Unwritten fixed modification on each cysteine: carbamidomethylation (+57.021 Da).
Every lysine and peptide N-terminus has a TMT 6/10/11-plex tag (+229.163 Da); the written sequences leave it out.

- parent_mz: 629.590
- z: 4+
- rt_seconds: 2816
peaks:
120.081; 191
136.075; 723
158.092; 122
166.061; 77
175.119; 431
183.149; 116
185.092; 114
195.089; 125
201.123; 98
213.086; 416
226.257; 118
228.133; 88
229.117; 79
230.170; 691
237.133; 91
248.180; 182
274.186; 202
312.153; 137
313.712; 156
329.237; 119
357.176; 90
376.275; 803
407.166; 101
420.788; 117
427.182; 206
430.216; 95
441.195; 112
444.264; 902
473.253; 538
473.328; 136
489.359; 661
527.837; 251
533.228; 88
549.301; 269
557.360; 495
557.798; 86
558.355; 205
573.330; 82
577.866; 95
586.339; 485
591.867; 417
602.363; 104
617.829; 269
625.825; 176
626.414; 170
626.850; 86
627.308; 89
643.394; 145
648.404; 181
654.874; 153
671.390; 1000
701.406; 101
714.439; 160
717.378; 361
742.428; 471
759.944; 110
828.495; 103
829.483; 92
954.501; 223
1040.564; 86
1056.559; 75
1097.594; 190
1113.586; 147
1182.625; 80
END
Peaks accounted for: 230.170 intact tag | 312.153 internal PDV | 313.712 y3^2 | 329.237 b1 | 376.275 y1 | 407.166 internal HGPD | 441.195 internal PDVE | 444.264 b2 | 489.359 y2 | 549.301 y7^2 | 617.829 y8^2 | 626.414 y3 | 643.394 a4 | 671.390 b4 | 742.428 b5 | 828.495 y4 | 954.501 b7 | 1040.564 y6 | 1097.594 y7 | 1182.625 b9
Best hit: VDINAPDVEVHGPDW[Oxidation]HLK
Conf.: 85%
Alternatives: something unlisted, probability 15%
Modified residues: oxidation on W15; Formula: C108[13C]8H177N27[15N]2O33; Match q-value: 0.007; Protein match: Neuroblast differentiation-associated protein AHNAK (AHNAK, Q09666); Location: 1492-1509; Species: Homo sapiens

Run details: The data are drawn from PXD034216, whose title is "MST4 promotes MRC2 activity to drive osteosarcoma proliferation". Organism of origin: Homo sapiens. Sample details: strain: SaOS-2; material: osteosarcoma cells; tmt mix: MST4 overexpression and empty vector control, three replicates each. Proteolysis: trypsin. Fragment spectra were generated by HCD and measured on Orbitrap Fusion.